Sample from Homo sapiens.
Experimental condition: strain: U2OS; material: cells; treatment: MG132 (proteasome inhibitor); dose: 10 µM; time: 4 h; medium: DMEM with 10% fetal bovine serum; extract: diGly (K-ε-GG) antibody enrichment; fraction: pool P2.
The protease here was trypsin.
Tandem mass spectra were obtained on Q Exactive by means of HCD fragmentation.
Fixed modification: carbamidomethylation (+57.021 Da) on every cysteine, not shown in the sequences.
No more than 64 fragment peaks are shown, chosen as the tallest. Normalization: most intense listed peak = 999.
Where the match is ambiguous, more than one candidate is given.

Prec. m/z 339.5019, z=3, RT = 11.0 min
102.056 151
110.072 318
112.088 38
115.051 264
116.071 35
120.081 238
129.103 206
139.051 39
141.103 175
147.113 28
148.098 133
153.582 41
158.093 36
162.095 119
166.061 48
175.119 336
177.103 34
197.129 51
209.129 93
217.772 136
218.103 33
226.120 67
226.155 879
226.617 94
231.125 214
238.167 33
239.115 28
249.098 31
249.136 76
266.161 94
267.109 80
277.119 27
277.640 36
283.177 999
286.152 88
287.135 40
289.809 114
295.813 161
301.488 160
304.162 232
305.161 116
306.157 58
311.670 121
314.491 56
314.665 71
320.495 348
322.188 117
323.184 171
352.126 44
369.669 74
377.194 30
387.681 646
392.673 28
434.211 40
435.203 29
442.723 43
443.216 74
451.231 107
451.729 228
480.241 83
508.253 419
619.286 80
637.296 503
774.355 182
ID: K(+114.04)HEGFER
Confidence in the match: 99%
Other contenders: -
PTMs: a diglycine remnant of ubiquitin on K1 | Theoretical neutral mass: 1015.4835 Da | Precursor mass error: +0.3 ppm | Intensity explained: 36% | Species: Homo sapiens | Order not fixed by the main ion series: none
Identified fragments:
102.056 151 imm(E)
110.072 318 imm(H)
112.088 38 imm(R-17)
115.051 264 ?
116.071 35 ?
120.081 238 imm(F)
129.103 206 ?
139.051 39 ?
141.103 175 ?
147.113 28 ?
148.098 133 ?
153.582 41 ?
158.093 36 y1-17
162.095 119 ?
166.061 48 ?
175.119 336 y1
177.103 34 ?
197.129 51 ?
209.129 93 ?
217.772 136 ?
218.103 33 ?
226.120 67 y3^2
226.155 879 ?
226.617 94 ?
231.125 214 ?
238.167 33 ?
239.115 28 ?
249.098 31 ?
249.136 76 ?
266.161 94 ?
267.109 80 ?
277.119 27 ?
277.640 36 ?
283.177 999 ?
286.152 88 y2-18
287.135 40 y2-17
289.809 114 ?
295.813 161 ?
301.488 160 ?
304.162 232 y2
305.161 116 ?
306.157 58 ?
311.670 121 ?
314.491 56 ?
314.665 71 ?
320.495 348 ?
322.188 117 ?
323.184 171 ?
352.126 44 ?
369.669 74 ?
377.194 30 ?
387.681 646 y6^2
392.673 28 ?
434.211 40 ?
435.203 29 ?
442.723 43 ?
443.216 74 ?
451.231 107 y3
451.729 228 ?
480.241 83 ?
508.253 419 y4
619.286 80 y5-18
637.296 503 y5
774.355 182 y6